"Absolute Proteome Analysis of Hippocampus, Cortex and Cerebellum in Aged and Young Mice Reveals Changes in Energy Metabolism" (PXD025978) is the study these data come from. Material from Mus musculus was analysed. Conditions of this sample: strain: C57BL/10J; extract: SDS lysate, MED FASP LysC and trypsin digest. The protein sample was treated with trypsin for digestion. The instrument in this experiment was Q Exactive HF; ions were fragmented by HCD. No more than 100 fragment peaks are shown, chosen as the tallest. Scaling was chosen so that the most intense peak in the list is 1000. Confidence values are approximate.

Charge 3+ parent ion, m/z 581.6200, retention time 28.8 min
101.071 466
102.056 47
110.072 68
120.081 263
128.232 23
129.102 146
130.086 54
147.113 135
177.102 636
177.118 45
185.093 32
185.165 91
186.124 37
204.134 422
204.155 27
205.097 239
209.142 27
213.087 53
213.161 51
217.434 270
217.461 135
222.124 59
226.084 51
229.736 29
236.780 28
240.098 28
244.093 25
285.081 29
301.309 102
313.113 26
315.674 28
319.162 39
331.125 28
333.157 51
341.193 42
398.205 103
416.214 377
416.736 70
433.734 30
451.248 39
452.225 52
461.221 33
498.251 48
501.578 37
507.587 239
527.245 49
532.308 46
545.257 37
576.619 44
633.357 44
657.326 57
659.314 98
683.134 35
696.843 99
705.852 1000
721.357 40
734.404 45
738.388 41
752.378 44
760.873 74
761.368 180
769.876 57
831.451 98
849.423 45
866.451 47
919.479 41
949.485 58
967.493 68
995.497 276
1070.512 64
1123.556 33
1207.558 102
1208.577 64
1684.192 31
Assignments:
* 101.07 = imm Q
* 102.06 = imm E
* 120.08 = imm F
* 129.10 = y1-H2O
* 130.09 = y1-NH3
* 147.11 = y1
* 177.10 = a2
* 185.09 = internal PS
* 186.12 = y2-H2O
* 204.13 = y2
* 205.10 = b2
* 213.09 = internal PD
* 319.16 = y3
* 333.16 = b3
* 341.19 = internal PSR
* 398.21 = y4-H2O
* 416.21 = y4
* 527.25 = y5-H2O
* 545.26 = y5
* 657.33 = y12^2+
* 696.84 = y13-H2O^2+
* 705.85 = y13^2+
* 752.38 = b7-H2O
* 760.87 = y14-H2O^2+
* 769.88 = y14^2+
* 1070.51 = y10
Peptide candidates:
1. GFQPSRPTAQQEPDGK (99%)
Chemical formula: C74H115N23O26 | Theoretical neutral mass: 1741.8384 Da | Mass error: -0.1 ppm | Explained intensity: 59% | Backbone bonds with an ion: 9 of 15 | Taxon: Mus musculus | Measured neutral mass: 1741.838 Da